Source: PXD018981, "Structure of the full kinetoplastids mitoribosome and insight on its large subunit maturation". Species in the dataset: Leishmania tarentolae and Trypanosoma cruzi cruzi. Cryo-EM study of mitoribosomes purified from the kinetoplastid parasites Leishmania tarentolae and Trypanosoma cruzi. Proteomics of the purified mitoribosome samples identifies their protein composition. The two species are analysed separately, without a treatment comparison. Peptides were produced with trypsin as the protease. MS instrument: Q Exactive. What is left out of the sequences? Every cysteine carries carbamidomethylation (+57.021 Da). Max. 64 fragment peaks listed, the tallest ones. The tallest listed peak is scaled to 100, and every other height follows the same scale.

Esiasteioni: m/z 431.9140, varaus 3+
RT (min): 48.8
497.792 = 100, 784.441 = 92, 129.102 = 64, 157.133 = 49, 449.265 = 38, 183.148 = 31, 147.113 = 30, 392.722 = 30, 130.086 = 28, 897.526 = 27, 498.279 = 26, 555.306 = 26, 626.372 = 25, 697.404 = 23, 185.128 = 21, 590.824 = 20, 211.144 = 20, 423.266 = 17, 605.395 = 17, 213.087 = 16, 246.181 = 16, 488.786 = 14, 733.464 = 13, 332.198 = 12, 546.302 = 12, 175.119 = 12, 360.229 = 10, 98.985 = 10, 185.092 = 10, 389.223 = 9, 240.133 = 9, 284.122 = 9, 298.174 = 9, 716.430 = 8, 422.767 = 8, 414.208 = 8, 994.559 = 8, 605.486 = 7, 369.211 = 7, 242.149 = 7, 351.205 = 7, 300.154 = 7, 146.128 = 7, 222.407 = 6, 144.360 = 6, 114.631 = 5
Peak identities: [(157.133, "a2+"), (175.119, "y1+"), (183.148, "int PL-CO"), (185.092, "int DP-CO"), (185.128, "b2+"), (211.144, "int PL"), (213.087, "int DP"), (284.122, "int ADP"), (298.174, "int PLS"), (300.154, "b3+"), (332.198, "y9+++"), (369.211, "int PLSA"), (392.722, "y7++"), (449.265, "y8++"), (488.786, "y9-H2O++"), (497.792, "y9++"), (498.279, "y4+"), (546.302, "y10-H2O++"), (555.306, "y10++"), (590.824, "y11++"), (626.372, "y5+"), (697.404, "y6+"), (784.441, "y7+"), (897.526, "y8+")]
Possible identities:
* LADPLSAKSHVR [0.99]
Modified residues: none | Formula: C56H96N18O17 | Error: +0.1 ppm | Cleavages seen: 9 of 11 | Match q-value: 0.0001 | Precursor neutral mass: 1292.720 Da | Order taken from the database: S9-V11